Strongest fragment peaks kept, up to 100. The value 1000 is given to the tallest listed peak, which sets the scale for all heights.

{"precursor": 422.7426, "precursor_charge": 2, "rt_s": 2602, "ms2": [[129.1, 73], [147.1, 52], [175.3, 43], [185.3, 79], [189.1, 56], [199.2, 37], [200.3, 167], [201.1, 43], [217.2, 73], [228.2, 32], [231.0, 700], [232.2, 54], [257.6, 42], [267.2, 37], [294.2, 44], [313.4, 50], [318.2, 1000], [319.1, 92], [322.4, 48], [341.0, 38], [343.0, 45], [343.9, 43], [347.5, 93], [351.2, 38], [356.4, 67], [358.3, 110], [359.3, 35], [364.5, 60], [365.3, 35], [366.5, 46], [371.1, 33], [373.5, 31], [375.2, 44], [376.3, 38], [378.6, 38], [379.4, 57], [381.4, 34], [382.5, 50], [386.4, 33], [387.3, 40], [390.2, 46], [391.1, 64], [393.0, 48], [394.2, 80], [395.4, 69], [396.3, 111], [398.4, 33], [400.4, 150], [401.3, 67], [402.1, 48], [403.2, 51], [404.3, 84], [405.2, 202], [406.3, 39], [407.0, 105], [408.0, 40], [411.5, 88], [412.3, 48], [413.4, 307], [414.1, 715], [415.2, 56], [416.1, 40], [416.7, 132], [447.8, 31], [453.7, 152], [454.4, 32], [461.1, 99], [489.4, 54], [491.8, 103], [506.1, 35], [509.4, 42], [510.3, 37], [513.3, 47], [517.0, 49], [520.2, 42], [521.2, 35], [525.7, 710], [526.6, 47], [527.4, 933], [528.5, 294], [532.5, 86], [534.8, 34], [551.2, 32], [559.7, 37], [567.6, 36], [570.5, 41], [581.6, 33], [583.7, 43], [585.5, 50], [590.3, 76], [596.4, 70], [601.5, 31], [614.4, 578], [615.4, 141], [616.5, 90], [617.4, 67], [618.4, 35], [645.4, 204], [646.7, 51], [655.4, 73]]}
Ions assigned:
* 231.0 = y2
* 318.2 = y3
* 532.5 = y5
* 645.4 = y6
* 200.3 = b2
* 313.4 = b3
* 527.4 = b5
* 614.4 = b6
* 396.3 = b4-H2O
* 509.4 = b5-H2O
* 596.4 = b6-H2O
* 414.1 = prec-H2O^2
* 528.5 = b5 M+1
* 615.4 = b6 M+1
Candidate: AKLTISPD
Probability: 0.99
Modified residues: none | Chemical formula: C37H65N9O13 | Mass error: +0.5 ppm | Cleavages seen: 4 of 7 | Precursor neutral mass: 843.471 Da

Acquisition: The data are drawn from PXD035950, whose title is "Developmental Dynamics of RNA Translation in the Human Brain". The sample was taken from Homo sapiens. Experimental condition: material: neurons. Proteolysis: trypsin. Instrument used: LTQ Orbitrap Velos. Fragmentation used: CID. Fragment tolerance: 0.5 m/z.